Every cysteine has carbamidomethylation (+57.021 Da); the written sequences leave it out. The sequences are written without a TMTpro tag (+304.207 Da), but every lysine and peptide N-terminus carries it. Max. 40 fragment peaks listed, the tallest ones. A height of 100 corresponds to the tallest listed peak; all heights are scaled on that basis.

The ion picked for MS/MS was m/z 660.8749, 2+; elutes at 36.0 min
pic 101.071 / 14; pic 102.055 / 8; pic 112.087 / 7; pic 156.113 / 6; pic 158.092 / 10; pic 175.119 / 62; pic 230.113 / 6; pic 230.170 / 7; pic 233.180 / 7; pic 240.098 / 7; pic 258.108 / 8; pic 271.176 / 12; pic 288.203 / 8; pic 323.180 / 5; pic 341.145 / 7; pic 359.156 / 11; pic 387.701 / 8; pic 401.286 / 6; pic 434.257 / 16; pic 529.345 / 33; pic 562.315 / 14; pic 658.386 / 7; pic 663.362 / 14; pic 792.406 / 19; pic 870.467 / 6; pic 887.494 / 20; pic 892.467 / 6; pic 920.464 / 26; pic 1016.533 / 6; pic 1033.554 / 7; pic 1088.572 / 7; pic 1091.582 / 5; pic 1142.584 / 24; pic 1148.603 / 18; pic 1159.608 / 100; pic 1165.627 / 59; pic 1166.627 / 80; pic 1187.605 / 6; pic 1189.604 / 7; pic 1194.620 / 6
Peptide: EQTEQILR
Posterior probability: 99%
Other possibilities: none in contention
PTMs: only the fixed ones
Theoretical neutral mass: 1319.7370 Da
Cleavages seen: 7 of 7
Protein's organism: Homo sapiens
Measured neutral mass: 1319.735 Da
Peak assignments:
175.119	y1
288.203	y2
401.286	y3
529.345	y4
658.386	y5
887.494	y7
434.257	b1
562.315	b2
663.362	b3
792.406	b4
920.464	b5
1033.554	b6
158.092	y1-NH3
271.176	y2-NH3
870.467	y7-NH3
892.467	a5
341.145	internal QTE-H2O
359.156	internal QTE
101.071	Q immonium
102.055	E immonium
112.087	R-NH3 immonium

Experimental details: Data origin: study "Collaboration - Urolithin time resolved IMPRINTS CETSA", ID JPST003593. The analysed material came from Homo sapiens. Sample conditions: strain: HEK293; material: cells; fraction: 2. The proteins were cleaved with trypsin. Instrument used: Q Exactive. Fragmentation used: HCD.